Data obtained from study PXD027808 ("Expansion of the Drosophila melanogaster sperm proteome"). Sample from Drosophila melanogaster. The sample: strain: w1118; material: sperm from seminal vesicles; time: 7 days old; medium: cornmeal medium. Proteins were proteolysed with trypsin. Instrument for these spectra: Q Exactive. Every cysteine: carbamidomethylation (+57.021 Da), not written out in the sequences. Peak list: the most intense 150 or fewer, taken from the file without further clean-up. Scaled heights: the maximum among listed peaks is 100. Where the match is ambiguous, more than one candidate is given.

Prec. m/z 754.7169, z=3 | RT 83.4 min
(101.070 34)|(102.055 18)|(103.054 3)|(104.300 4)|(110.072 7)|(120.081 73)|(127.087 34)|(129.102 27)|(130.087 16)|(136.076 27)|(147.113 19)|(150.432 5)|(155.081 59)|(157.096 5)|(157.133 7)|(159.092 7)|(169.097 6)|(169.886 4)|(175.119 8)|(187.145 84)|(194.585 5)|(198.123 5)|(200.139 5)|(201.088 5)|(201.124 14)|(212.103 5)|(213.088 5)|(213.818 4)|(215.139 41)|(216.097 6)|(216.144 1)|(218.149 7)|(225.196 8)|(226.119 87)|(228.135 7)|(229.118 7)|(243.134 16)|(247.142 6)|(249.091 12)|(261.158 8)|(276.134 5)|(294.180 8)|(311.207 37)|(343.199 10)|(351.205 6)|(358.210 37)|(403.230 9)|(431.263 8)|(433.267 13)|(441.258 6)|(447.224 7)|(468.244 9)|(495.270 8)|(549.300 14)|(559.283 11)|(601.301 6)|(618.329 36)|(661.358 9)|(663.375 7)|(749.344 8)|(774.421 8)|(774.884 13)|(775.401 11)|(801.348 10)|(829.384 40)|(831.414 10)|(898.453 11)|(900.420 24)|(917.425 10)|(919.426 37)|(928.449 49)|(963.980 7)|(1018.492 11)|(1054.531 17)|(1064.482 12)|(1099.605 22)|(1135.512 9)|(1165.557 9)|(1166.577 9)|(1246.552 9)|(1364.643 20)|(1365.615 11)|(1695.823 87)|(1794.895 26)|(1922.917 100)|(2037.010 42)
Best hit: GPAIEVFALTQAFKDDSNPNK
Match probability: 0.99
Elemental formula: C101H156N26O33; Explained intensity: 58%; Bond coverage: 12 of 20; Protein match: Aspartate aminotransferase, cytoplasmic (Got1, Q8IHB4); Location: 42-62; Organism: Drosophila melanogaster; Observed mass: 2261.129 Da; Residues the ladder does not order: G1-P2, I4-E5, A8-L9, T10-A12, K14-D16, S17-N18
Explained peaks: 147.113 -> y1, 261.158 -> y2, 358.210 -> y3, 559.283 -> y5, 917.425 -> y8, 1064.482 -> y9, 1364.643 -> y12, 774.884 -> y14++, 1695.823 -> y15, 1794.895 -> y16, 2037.010 -> y18, 1054.531 -> y19++, 155.081 -> b2, 226.119 -> b3, 468.244 -> b5, 129.102 -> y1-H2O, 130.087 -> y1-NH3, 900.420 -> y8-NH3, 1246.552 -> y11-NH3, 549.300 -> b6-H2O, 127.087 -> a2, 198.123 -> a3, 169.097 -> int PA, 187.145 -> int LT-CO, 201.124 -> int EV-CO, 212.103 -> int NP, 215.139 -> int LT, 229.118 -> int EV, 243.134 -> int IE, 247.142 -> int VF, 343.199 -> int LTQ, 431.263 -> int VFAL, 447.224 -> int EVFA, 101.070 -> Q immonium, 102.055 -> E immonium, 120.081 -> F immonium, 216.144 -> int LT isotope